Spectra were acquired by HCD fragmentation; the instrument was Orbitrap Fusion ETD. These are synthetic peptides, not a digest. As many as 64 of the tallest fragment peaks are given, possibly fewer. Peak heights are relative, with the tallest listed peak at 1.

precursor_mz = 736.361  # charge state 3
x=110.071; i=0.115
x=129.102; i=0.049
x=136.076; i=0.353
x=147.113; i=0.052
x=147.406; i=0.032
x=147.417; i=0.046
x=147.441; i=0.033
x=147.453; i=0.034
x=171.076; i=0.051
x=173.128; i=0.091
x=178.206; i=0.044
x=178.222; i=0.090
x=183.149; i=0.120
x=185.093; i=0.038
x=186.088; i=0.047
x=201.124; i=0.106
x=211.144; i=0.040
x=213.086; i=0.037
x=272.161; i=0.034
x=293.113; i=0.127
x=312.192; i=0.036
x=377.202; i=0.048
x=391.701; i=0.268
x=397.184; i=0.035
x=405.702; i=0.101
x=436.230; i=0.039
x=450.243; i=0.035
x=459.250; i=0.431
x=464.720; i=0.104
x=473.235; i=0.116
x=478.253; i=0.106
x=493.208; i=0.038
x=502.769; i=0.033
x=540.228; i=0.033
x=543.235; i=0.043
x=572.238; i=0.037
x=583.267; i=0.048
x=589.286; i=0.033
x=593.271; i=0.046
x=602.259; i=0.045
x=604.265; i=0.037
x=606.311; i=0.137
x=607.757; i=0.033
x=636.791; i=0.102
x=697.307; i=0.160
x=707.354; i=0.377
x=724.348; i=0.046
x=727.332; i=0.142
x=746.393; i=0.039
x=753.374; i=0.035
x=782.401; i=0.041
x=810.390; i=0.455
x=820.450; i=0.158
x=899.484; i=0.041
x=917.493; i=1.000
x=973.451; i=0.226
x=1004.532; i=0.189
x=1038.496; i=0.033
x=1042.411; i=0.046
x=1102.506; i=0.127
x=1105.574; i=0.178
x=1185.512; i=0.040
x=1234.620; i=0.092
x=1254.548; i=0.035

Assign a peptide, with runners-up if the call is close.
ANLHM(ox)NLYETSPLTQTTEK
Certainty: very strong, 99%

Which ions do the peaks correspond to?
147.113 = y1, 377.202 = y3, 478.253 = y4, 606.311 = y5, 707.354 = y6, 820.450 = y7, 917.493 = y8, 459.250 = y8^2, 1004.532 = y9, 502.769 = y9^2, 1105.574 = y10, 1234.620 = y11, 186.088 = b2, 436.230 = b4, 583.267 = b5, 697.307 = b6, 810.390 = b7, 405.702 = b7^2, 973.451 = b8, 1102.506 = b9, 129.102 = y1-H2O, 589.286 = y5-NH3, 899.484 = y8-H2O, 450.243 = y8-H2O^2, 746.393 = b7-CH4SO, 397.184 = b7-NH3^2, 1038.496 = b9-CH4SO, 543.235 = b9-NH3^2, 1185.512 = b10-H2O, 593.271 = b10-H2O^2, 636.791 = b11-H2O^2, 782.401 = a7, 183.149 = internal PL-CO, 185.093 = internal SP, 211.144 = internal PL, 293.113 = internal YE, 312.192 = internal PLT, 110.071 = imm H, 136.076 = imm Y

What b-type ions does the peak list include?
b2, b4, b5, b6, b7, b8 and b9.

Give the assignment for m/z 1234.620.
m/z 1234.620 is y11: the last 11 residues (ETSPLTQTTEK), charge 1+.

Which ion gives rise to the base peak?
The ion observed at m/z 917.493 is y8. It represents the last 8 residues (PLTQTTEK), charge 1+.